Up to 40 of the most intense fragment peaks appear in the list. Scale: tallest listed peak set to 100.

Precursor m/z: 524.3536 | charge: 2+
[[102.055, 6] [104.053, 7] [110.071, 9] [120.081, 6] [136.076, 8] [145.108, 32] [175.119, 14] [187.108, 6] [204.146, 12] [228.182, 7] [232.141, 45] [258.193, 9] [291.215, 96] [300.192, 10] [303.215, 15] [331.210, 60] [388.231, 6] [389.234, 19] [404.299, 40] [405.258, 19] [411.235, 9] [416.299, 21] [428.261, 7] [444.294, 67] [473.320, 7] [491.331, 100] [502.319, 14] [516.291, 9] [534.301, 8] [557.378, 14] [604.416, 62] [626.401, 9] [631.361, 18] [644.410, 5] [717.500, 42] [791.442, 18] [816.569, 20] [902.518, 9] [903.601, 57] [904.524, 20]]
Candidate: (itraq4)-SVIISIK(itraq4), probability 0.50 / (itraq4)-SVLISLK(itraq4), probability 0.50
I/L variants: identical fragment masses.
Measured neutral mass: 1046.693 Da
Marked peaks under the best match:
[[102.055, 6] [?] [104.053, 7] [?] [110.071, 9] [?] [120.081, 6] [?] [136.076, 8] [?] [145.108, 32] [tag ion] [175.119, 14] [?] [187.108, 6] [?] [204.146, 12] [a1] [228.182, 7] [?] [232.141, 45] [b1] [258.193, 9] [?] [291.215, 96] [y1] [300.192, 10] [?] [303.215, 15] [a2] [331.210, 60] [b2] [388.231, 6] [?] [389.234, 19] [?] [404.299, 40] [y2] [405.258, 19] [?] [411.235, 9] [?] [416.299, 21] [a3] [428.261, 7] [?] [444.294, 67] [b3] [473.320, 7] [y3-H2O] [491.331, 100] [y3] [502.319, 14] [?] [516.291, 9] [?] [534.301, 8] [?] [557.378, 14] [b4] [604.416, 62] [y4] [626.401, 9] [b5-H2O] [631.361, 18] [?] [644.410, 5] [b5] [717.500, 42] [y5] [791.442, 18] [?] [816.569, 20] [y6] [902.518, 9] [?] [903.601, 57] [?] [904.524, 20] [?]]

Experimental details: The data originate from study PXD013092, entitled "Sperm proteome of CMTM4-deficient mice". The sample material stems from Mus musculus. Recorded for this sample: material: sperm; itraq mix: Cmtm4 knockout and wild type. Proteins were cut into peptides with trypsin. These spectra were measured on Q Exactive.